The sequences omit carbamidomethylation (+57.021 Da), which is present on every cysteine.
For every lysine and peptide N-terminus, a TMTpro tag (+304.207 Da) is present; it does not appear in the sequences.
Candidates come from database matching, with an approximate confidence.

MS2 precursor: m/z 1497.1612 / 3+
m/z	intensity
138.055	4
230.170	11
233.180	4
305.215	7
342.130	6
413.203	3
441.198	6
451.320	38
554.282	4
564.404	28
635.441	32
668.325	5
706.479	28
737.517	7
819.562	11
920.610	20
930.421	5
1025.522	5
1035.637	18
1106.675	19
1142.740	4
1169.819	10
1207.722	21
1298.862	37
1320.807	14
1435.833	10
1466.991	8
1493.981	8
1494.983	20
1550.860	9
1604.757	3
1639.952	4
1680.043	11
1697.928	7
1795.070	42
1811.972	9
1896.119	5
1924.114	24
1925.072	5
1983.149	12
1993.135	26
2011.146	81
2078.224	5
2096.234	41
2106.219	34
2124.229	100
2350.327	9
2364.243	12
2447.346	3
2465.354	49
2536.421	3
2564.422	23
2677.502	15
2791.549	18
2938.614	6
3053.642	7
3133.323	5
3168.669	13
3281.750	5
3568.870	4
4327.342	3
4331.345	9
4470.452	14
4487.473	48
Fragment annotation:
| m/z | ion |
|---|---|
| 451.32 | y1+ +K |
| 564.40 | y2+ +L |
| 635.44 | y3+ +A |
| 706.48 | y4+ +A |
| 819.56 | y5+ +L |
| 920.61 | y6+ +T |
| 1035.64 | y7+ +D |
| 1106.68 | y8+ +A |
| 1207.72 | y9+ +T |
| 1320.81 | y10+ +L |
| 1435.83 | y11+ +D |
| 1550.86 | y12+ +D |
| 1697.93 | y13+ +F |
| 1811.97 | y14+ +N |
| 1925.07 | y15+ +L |
| 737.52 | b1+ +K |
| 1169.82 | b2+ +K |
| 1298.86 | b3+ +E |
| 1494.98 | b5+ +PV |
| 1466.99 | a5+ |
| 342.13 | PED internal |
| 441.20 | PEDV internal |
| 554.28 | PEDVL internal |
| 668.33 | PEDVLN internal |
| 305.22 | tag ion |
Top candidate: KKEPVGEDESIPEDVLNFDDLTADTLAALK
Chance of being right: 99%
Mods: only the fixed ones
Molecular formula: C175[13C]28H330N38[15N]8O65
Mass error: -0.3 ppm
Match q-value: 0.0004
Protein's organism: Rattus norvegicus
Precursor neutral mass: 4488.462 Da
Order not shown by the fragments: P4-V5, G6-V15

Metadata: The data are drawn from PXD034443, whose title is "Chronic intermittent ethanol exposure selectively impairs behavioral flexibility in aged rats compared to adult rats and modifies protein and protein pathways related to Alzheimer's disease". The sample analysed here came from Rattus norvegicus. Recorded for this sample: material: hippocampus; time: young adult (8 weeks old at start); tmt mix: ethanol gavage and water gavage rats; fraction: 1. Digestion was done with trypsin. Acquired on Q Exactive HF.